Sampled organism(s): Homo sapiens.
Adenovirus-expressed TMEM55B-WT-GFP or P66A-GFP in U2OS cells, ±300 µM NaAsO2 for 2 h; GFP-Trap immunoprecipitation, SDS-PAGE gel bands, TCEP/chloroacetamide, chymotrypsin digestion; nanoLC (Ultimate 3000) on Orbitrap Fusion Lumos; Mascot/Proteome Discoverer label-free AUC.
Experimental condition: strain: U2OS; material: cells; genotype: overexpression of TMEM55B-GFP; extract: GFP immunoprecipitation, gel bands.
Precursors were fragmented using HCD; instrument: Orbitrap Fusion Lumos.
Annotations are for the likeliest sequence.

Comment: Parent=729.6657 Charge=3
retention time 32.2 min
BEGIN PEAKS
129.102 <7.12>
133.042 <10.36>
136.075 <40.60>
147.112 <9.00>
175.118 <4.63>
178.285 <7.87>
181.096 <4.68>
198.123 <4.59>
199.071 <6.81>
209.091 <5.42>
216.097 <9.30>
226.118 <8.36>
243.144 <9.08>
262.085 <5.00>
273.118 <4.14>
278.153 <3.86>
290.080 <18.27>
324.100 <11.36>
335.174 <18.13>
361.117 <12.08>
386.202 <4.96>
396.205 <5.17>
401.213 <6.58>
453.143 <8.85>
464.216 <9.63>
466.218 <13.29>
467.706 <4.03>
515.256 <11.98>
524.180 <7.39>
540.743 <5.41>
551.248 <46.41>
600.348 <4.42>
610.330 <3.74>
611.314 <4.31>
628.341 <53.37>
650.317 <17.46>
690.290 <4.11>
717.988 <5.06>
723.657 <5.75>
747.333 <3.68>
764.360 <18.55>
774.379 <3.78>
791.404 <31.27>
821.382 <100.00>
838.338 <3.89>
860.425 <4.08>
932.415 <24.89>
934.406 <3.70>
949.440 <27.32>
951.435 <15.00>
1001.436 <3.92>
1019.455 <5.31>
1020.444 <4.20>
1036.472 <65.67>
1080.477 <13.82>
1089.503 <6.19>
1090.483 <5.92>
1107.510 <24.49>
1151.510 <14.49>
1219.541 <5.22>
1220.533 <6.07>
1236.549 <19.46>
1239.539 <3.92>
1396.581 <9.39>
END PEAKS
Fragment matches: 129.10 [y1-H2O] | 133.04 [Imm-C(cam)] | 136.08 [Imm-Y] | 147.11 [y1] | 216.10 [TN internal] | 226.12 [b2-NH3] | 243.14 [b2] | 262.09 [C[Carbamidomethyl]E-CO internal] | 273.12 [GTN internal] | 278.15 [y2] | 290.08 [C[Carbamidomethyl]E internal] | 324.10 [YC[Carbamidomethyl] internal] | 335.17 [y3] | 361.12 [C[Carbamidomethyl]EA internal] | 386.20 [GTNI internal] | 396.21 [b7(2+)] | 401.21 [b4] | 453.14 [YC[Carbamidomethyl]E internal] | 464.22 [y4] | 466.22 [y9-H2O(2+)] | 467.71 [b8-NH3(2+)] | 515.26 [b5] | 524.18 [YC[Carbamidomethyl]EA internal] | 540.74 [b9(2+)] | 551.25 [y5] | 600.35 [a6] | 610.33 [b6-H2O] | 611.31 [b6-NH3] | 628.34 [b6] | 650.32 [y6] | 723.66 [precursor-H2O(3+)] | 747.33 [y7-NH3] | 764.36 [y7] | 774.38 [b7-NH3] | 791.40 [b7] | 821.38 [y8] | 932.42 [y9-NH3] | 934.41 [b8-NH3] | 949.44 [y9] | 951.44 [b8] | 1036.47 [y10] | 1080.48 [b9] | 1089.50 [y11-H2O] | 1090.48 [y11-NH3] | 1107.51 [y11] | 1151.51 [b10] | 1220.53 [b11-H2O] | 1236.55 [y12] | 1396.58 [y13]
First choice: NKGTNIYC[Carbamidomethyl]EASQGNVSEGMK
ID confidence: very high
Modified residues: carbamidomethylation on C8; Intensity explained: 91%; Bond coverage: 17 of 19; Protein match: Oncostatin-M-specific receptor subunit beta (OSMR, Q99650); Position in protein: 208-227; Observed mass: 2185.975 Da